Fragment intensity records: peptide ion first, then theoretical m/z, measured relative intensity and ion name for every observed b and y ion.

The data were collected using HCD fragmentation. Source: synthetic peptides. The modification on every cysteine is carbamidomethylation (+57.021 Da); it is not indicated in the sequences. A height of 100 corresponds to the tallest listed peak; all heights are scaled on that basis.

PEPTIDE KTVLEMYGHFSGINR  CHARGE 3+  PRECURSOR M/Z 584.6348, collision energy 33
175.119: 50 (y1)
230.150: 18 (b2)
289.162: 11 (y2)
329.218: 7 (b3)
402.246: 5 (y3)
415.717: 45 (y7(2+))
442.302: 5 (b4)
444.228: 23 (y8(2+))
459.267: 27 (y4)
525.759: 25 (y9(2+))
530.268: 14 (b9(2+))
546.299: 100 (y5)
571.345: 5 (b5)
591.280: 39 (y10(2+))
655.801: 32 (y11(2+))
693.368: 95 (y6)
702.385: 5 (b6)
712.343: 48 (y12(2+))
761.877: 32 (y13(2+))
812.401: 32 (y14(2+))
830.427: 23 (y7)
887.448: 50 (y8)
922.470: 11 (b8)
1050.512: 30 (y9)
1181.552: 14 (y10)
1310.595: 7 (y11)

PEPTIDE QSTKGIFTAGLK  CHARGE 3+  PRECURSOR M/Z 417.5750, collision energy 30
147.113: 48 (y1)
216.098: 2 (b2)
245.155: 5 (y5(2+))
260.197: 14 (y2)
317.218: 43 (y3)
318.689: 7 (y6(2+))
388.255: 77 (y4)
445.241: 2 (b4)
467.790: 9 (y9(2+))
489.303: 100 (y5)
502.262: 7 (b5)
518.313: 3 (y10(2+))
552.806: 2 (b11(2+))
561.830: 7 (y11(2+))
615.346: 6 (b6)
636.372: 74 (y6)
749.456: 6 (y7)
806.477: 30 (y8)

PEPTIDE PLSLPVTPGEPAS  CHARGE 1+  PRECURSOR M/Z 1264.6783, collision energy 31
211.144: 15 (b2)
274.140: 50 (y3)
298.176: 73 (b3)
411.260: 44 (b4)
508.313: 19 (b5)
557.257: 100 (y6)
607.381: 14 (b6)
658.304: 40 (y7)
708.429: 25 (b7)
854.425: 37 (y9)
862.503: 3 (b9)
967.509: 5 (y10)
991.546: 17 (b10)